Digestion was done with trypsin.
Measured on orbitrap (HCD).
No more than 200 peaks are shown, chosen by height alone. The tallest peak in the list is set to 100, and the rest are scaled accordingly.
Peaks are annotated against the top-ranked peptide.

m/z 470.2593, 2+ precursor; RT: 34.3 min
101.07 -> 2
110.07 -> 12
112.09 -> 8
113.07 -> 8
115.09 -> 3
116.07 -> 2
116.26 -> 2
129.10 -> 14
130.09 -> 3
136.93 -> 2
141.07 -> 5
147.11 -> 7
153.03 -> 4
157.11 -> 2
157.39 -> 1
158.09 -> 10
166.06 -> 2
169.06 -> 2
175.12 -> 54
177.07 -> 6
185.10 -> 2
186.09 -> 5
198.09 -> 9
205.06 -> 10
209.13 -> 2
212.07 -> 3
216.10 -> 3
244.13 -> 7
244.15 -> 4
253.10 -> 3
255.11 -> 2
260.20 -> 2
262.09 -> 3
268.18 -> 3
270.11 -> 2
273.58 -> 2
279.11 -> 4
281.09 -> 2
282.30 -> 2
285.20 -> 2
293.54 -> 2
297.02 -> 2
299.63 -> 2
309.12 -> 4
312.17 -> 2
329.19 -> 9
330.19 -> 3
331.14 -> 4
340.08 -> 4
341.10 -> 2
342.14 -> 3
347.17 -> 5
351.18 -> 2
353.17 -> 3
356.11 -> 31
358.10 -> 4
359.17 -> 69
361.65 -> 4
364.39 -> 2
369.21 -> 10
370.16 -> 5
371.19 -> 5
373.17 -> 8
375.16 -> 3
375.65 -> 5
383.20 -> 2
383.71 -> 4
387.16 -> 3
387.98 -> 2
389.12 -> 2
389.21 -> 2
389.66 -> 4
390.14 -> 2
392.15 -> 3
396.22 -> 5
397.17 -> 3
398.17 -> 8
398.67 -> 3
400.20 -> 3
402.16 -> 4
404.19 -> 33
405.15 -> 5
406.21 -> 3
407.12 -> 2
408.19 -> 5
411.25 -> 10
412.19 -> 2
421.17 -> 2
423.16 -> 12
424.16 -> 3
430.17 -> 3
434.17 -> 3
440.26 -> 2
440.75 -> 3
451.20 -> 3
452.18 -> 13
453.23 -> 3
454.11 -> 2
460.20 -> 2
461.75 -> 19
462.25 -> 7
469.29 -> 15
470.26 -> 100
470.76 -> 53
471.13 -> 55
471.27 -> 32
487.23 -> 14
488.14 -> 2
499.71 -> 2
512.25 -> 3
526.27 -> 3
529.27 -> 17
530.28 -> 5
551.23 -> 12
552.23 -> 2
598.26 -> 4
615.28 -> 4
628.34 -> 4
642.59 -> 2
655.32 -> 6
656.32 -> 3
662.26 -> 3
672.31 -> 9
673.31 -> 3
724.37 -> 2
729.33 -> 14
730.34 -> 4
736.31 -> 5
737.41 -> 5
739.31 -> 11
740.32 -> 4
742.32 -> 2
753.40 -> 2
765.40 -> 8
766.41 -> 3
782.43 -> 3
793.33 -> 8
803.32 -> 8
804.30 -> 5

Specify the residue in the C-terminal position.
R, arginine.

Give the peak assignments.
470.26: precursor 2+
175.12: y1
470.76: precursor 2+ isotope
471.27: precursor 2+ 2nd isotope
461.75: precursor-NH3 2+
529.27: b4
110.07: immonium H
158.09: y1-NH3
411.25: y3
112.09: immonium R-NH3
765.40: b6
462.25: precursor-NH3 2+ isotope
655.32: y5
737.41: a6
530.28: b4 isotope
628.34: b5
406.21: y6 2+
766.41: b6 isotope
268.18: b2-NH3
526.27: y4
512.25: b4-NH3
312.17: y2
383.20: b6 2+
285.20: b2
157.11: y1-H2O

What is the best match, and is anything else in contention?
1. KREDVHR 99%

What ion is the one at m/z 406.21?
Assignment for m/z 406.21: y6 2+, i.e. the last 6 residues (REDVHR), charge 2+.

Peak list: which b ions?
b2, b4, b5 and b6.

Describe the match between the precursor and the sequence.
The calculated m/z is 470.2596, so the error is -0.6 ppm.